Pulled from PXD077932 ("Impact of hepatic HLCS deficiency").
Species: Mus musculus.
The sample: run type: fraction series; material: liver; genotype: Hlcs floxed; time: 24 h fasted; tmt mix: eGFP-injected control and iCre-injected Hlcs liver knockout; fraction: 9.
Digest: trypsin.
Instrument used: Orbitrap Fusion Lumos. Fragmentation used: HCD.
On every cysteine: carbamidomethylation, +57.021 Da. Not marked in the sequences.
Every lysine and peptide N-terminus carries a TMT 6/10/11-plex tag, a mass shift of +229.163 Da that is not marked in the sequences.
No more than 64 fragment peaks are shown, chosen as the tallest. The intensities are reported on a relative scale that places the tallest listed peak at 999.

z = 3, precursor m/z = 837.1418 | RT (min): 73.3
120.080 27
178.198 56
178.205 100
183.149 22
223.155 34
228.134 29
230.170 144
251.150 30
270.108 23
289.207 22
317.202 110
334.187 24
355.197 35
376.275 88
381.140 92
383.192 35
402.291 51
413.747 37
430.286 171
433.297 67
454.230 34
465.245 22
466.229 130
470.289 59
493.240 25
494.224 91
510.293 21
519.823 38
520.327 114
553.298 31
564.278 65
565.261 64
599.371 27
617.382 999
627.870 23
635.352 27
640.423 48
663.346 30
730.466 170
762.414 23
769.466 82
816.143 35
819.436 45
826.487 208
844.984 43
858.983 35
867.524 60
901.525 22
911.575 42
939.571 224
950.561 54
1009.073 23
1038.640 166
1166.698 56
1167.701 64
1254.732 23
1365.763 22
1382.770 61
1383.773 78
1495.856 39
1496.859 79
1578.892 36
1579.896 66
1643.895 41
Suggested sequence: SIPLEGLVQSELM[Oxidation]HLPSGK
Confidence in the match: confident
Molecular formula: C106[13C]8H191N25[15N]2O33S; Calculated monoisotopic mass: 2508.4027 Da; Intensity explained: 70%; Bonds covered: 16 of 18; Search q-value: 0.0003; Precursor neutral mass: 2508.404 Da; Order not shown by the fragments: P3-L4, S10-E11
Identified fragments:
* 223.155 = HL-CO internal
* 228.134 = VQ internal
* 230.170 = whole tag
* 251.150 = HL internal
* 289.207 = a1+
* 317.202 = b1+
* 355.197 = LPSG internal
* 376.275 = y1+
* 402.291 = a2+
* 430.286 = b2+
* 433.297 = y2+
* 510.293 = PLEGL internal
* 520.327 = y3+
* 599.371 = y4-H2O+
* 617.382 = y4+
* 640.423 = b4+
* 730.466 = y5+
* 769.466 = b5+
* 826.487 = b6+
* 867.524 = y6+
* 911.575 = a7+
* 939.571 = b7+
* 950.561 = y7-CH4SO+
* 1038.640 = b8+
* 1166.698 = b9+
* 1167.701 = b9+ isotope
* 1382.770 = b11+
* 1383.773 = b11+ isotope
* 1495.856 = b12+
* 1578.892 = b13-CH4SO+
* 1579.896 = b13-CH4SO+ isotope